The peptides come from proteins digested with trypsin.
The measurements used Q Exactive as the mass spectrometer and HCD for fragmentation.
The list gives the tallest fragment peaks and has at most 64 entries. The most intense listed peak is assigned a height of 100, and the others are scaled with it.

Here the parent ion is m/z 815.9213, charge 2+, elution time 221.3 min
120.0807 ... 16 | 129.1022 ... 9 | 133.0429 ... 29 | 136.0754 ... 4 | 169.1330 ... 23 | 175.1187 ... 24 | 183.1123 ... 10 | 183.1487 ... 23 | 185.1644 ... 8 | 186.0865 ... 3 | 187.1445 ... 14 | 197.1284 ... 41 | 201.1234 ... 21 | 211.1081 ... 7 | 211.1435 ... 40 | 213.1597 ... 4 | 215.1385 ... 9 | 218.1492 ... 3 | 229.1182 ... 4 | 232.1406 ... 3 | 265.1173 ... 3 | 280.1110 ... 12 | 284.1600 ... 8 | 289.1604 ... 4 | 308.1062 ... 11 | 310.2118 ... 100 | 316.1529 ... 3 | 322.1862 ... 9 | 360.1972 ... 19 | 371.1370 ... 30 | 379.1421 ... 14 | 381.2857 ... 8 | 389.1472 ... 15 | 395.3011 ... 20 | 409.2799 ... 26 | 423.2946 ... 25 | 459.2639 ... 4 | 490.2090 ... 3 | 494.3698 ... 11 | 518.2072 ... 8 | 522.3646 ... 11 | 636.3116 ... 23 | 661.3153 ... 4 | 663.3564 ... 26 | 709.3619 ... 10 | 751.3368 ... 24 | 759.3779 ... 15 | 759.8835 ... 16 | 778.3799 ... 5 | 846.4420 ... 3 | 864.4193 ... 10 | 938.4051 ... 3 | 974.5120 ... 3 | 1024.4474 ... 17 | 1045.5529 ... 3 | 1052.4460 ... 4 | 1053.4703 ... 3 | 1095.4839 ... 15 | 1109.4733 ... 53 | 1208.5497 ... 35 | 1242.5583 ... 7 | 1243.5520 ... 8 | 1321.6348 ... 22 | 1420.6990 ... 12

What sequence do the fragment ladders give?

The neutral mass of the precursor (m/z 815.9213, 2+) is 1629.828 Da.

y series, C-terminal residue first, counted from water plus a proton (19.018):
y1 175.1187: +156.1009 = R
y2 289.1604: +114.0417 = N
y3 360.1972: +71.0368 = A
y4 459.2639: +99.0667 = V
y6 663.3564: +204.0925 = a gap, perhaps F + G
y7 778.3799: +115.0235 = D
y8 938.4051: +160.0252 = C(+57.02)
y9 1052.4460: +114.0409 = N
y10 1109.4733: +57.0273 = G
y11 1208.5497: +99.0764 = V
y12 1321.6348: +113.0851 = L/I
y13 1420.6990: +99.0642 = V
How far from the last y ion to MH+? 210.14 = a gap, perhaps L/I + P

Reading the b ions from the N-terminus, with a proton (1.007) as the start:
b2 211.1435: +210.1362 = a gap, perhaps L/I + P
b3 310.2118: +99.0683 = V
b4 423.2946: +113.0828 = L/I
b5 522.3646: +99.0700 = V

Result: {210.1362}VLVGNC[+57.0215]D{204.0925}VANR, incomplete where a mass is shown. Read L as L or I.

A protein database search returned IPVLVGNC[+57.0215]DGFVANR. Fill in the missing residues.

210.1362 Da is IP, whose residues add up to 210.137.
204.0925 Da is GF, whose residues add up to 204.090.
Whole peptide: calculated 1629.830 Da, measured 1629.828.

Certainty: 99%
Assignments:
ion	m/z
imm. F	120.0807
imm. C(cam)	133.0429
internal PV-CO	169.1330
y1	175.1187
a2	183.1487
internal VL-CO	185.1644
internal AN	186.0865
internal PV	197.1284
b2	211.1435
internal VL	213.1597
y2	289.1604
b3	310.2118
y3	360.1972
a4	395.3011
internal PVLV	409.2799
b4	423.2946
y4	459.2639
a5	494.3698
b5	522.3646
y12++	661.3153
y6	663.3564
y14++	759.3779
y14++ M+1	759.8835
y7	778.3799
y8	938.4051
y9	1052.4460
y10	1109.4733
y11	1208.5497
y12	1321.6348
y13	1420.6990
Further peaks fit a co-eluting peptide: EVC[+57.0215]FAC[+57.0215]IDGQEFR, 2+, precursor 815.85. Ions: b2 229.1182, y2 322.1862, b3 389.1472, y5 636.3116, y6 751.3368, y7 864.4193, y8 1024.4474, y9 1095.4839, y10 1242.5583